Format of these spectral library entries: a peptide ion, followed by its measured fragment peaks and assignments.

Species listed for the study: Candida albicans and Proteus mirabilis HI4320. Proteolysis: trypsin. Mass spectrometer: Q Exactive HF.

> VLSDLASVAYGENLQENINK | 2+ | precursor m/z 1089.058
120.081  19
129.103  29 <y1-H2O>
136.076  22 <imm. Y>
147.113  16 <y1>
175.119  18
185.129  18 <int(LA)>
185.165  70 <a2>
200.139  20 <int(NL-CO)>
201.123  33 <int(LS)>
213.160  54 <b2>
228.134  22 <int(NL)>
229.119  25 <int(DL)>
240.135  24
261.156  51 <y2>
268.166  24
298.140  27 <int(LSD-H2O)>
300.156  42 <int(DLA)>
301.116  19 <int(GEN)>
316.150  100 <int(LSD)>
369.177  28
372.156  20
381.250  22
387.188  56 <int(SDLA)>
397.210  23 <b4-H2O>
401.242  21
414.199  20 <int(GENL)>
415.219  49 <b4>
429.236  22 <int(LSDL)>
484.239  24
485.234  22 <int(ENLQ)>
486.253  28
488.281  55 <y4>
555.278  34
599.327  16
617.327  44 <y5>
668.364  16 <b7-H2O>
745.384  24 <y6>
1158.568  26 <y10>
1321.620  23
1392.673  38 <y12>
Conf.: 99%